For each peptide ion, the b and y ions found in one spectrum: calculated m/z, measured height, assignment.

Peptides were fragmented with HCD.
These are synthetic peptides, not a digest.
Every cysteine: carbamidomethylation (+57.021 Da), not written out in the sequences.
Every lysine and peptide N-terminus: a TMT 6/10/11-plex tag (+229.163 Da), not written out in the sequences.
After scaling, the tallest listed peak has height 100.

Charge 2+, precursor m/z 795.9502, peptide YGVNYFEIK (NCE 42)
-----
"376.276","100" (y(1));
"393.234","62" (b(1));
"450.255","93" (b(2));
"489.360","55" (y(2));
"549.323","46" (b(3));
"618.402","25" (y(3));
"663.366","79" (b(4));
"765.471","25" (y(4));
"826.430","39" (b(5));
"928.534","9" (y(5));
"973.498","20" (b(6));
"1042.577","10" (y(6));
"1102.541","31" (b(7));
"1198.667","7" (y(8))
-----

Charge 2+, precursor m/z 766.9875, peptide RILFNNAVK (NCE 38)
-----
"376.276","100" (y(1));
"386.271","31" (b(1));
"475.344","11" (y(2));
"494.301","8" (b(6)(2+));
"499.355","5" (b(2));
"546.381","13" (y(3));
"774.467","14" (y(5));
"873.551","9" (b(5));
"921.536","16" (y(6));
"1034.620","8" (y(7));
"1058.631","9" (b(7));
"1147.704","12" (y(8));
"1157.699","13" (b(8))
-----

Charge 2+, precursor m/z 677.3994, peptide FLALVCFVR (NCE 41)
-----
"175.119","81" (y(1));
"274.187","10" (y(2));
"377.239","59" (b(1));
"421.256","9" (y(3));
"490.323","49" (b(2));
"561.360","86" (b(3));
"581.286","10" (y(4));
"674.444","100" (b(4));
"680.355","13" (y(5));
"773.512","51" (b(5));
"793.439","15" (y(6));
"864.476","33" (y(7));
"933.543","25" (b(6));
"977.560","35" (y(8));
"1080.611","7" (b(7))
-----

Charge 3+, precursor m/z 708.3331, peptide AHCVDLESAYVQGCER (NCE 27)
-----
"175.119","6" (y(1));
"299.652","17" (b(3)(2+));
"304.162","2" (y(2));
"325.140","2" (y(5)(2+));
"349.186","12" (b(4)(2+));
"374.674","3" (y(6)(2+));
"406.700","100" (b(5)(2+));
"438.266","7" (b(2));
"456.206","4" (y(7)(2+));
"463.242","40" (b(6)(2+));
"464.192","3" (y(3));
"521.214","33" (y(4));
"527.763","60" (b(7)(2+));
"571.279","39" (b(8)(2+));
"598.297","42" (b(3));
"606.798","27" (b(9)(2+));
"649.272","48" (y(5));
"688.329","21" (b(10)(2+));
"697.365","9" (b(4));
"737.864","5" (b(11)(2+));
"748.341","42" (y(6));
"801.893","4" (b(12)(2+));
"812.392","12" (b(5));
"911.404","41" (y(7));
"925.476","7" (b(6));
"982.441","15" (y(8));
"1054.519","5" (b(7));
"1069.473","24" (y(9));
"1198.516","10" (y(10));
"1212.588","3" (b(9));
"1311.600","2" (y(11));
"1375.651","2" (b(10));
"1426.627","2" (y(12))
-----

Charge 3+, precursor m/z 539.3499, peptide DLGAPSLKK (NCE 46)
-----
"345.197","100" (b(1));
"367.270","3" (y(2)(2+));
"376.276","43" (y(1));
"423.812","4" (y(3)(2+));
"458.281","24" (b(2));
"467.328","2" (y(4)(2+));
"515.303","69" (b(3));
"515.855","28" (y(5)(2+));
"551.373","6" (y(6)(2+));
"579.884","7" (y(7)(2+));
"586.340","57" (b(4));
"620.887","2" (b(8)(2+));
"636.426","7" (y(8)(2+));
"683.393","5" (b(5));
"733.534","7" (y(2));
"770.425","14" (b(6));
"846.618","2" (y(3));
"883.509","7" (b(7));
"933.650","5" (y(4));
"1030.703","13" (y(5));
"1158.761","3" (y(7))
-----

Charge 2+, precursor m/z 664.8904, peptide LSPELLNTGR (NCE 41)
-----
"175.119","59" (y(1));
"232.140","19" (y(2));
"333.188","23" (y(3));
"343.254","100" (b(1));
"430.286","85" (b(2));
"447.231","20" (y(4));
"450.251","1" (y(8)(2+));
"560.315","16" (y(5));
"673.399","61" (y(6));
"769.466","94" (b(5));
"802.442","10" (y(7));
"882.550","26" (b(6));
"899.495","81" (y(8));
"986.527","85" (y(9));
"996.593","19" (b(7));
"1097.640","1" (b(8))
-----

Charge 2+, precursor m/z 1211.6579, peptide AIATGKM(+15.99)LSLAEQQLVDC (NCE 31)
-----
"179.048","12" (y(1));
"294.075","27" (y(2));
"301.207","27" (b(1));
"414.291","35" (b(2));
"485.328","18" (b(3));
"586.376","17" (b(4));
"674.407","11" (b(9)(2+));
"730.949","16" (b(10)(2+));
"766.468","23" (b(11)(2+));
"830.989","30" (b(12)(2+));
"895.018","38" (b(13)(2+));
"959.048","100" (b(14)(2+));
"1015.590","77" (b(15)(2+));
"1065.124","41" (b(16)(2+));
"1122.637","17" (b(17)(2+));
"1260.775","10" (b(8))
-----

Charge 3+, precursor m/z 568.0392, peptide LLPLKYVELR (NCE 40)
-----
"175.119","62" (y(1));
"288.203","100" (y(2));
"343.254","72" (b(1));
"417.246","5" (y(3));
"456.338","64" (b(2));
"512.370","61" (b(5)(2+));
"516.314","5" (y(4));
"518.821","3" (y(6)(2+));
"553.391","3" (b(3));
"575.363","3" (y(7)(2+));
"593.902","48" (b(6)(2+));
"623.890","61" (y(8)(2+));
"643.436","26" (b(7)(2+));
"666.475","8" (b(4));
"679.377","12" (y(5));
"680.432","29" (y(9)(2+));
"707.957","44" (b(8)(2+));
"764.499","9" (b(9)(2+));
"1036.635","3" (y(6));
"1149.719","4" (y(7));
"1246.772","22" (y(8));
"1359.856","3" (y(9))
-----

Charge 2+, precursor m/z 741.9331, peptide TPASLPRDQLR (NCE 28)
-----
"175.119","72" (y(1));
"288.203","6" (y(2));
"331.218","100" (b(1));
"416.262","81" (y(3));
"476.793","6" (b(7)(2+));
"499.308","11" (b(3));
"531.289","31" (y(4));
"534.306","11" (b(8)(2+));
"576.828","31" (y(10)(2+));
"586.340","25" (b(4));
"598.335","8" (b(9)(2+));
"654.877","14" (b(10)(2+));
"699.424","31" (b(5));
"784.442","8" (y(6));
"952.578","11" (b(7));
"984.559","3" (y(8));
"1067.605","47" (b(8));
"1152.648","42" (y(10));
"1195.663","6" (b(9));
"1308.747","25" (b(10))
-----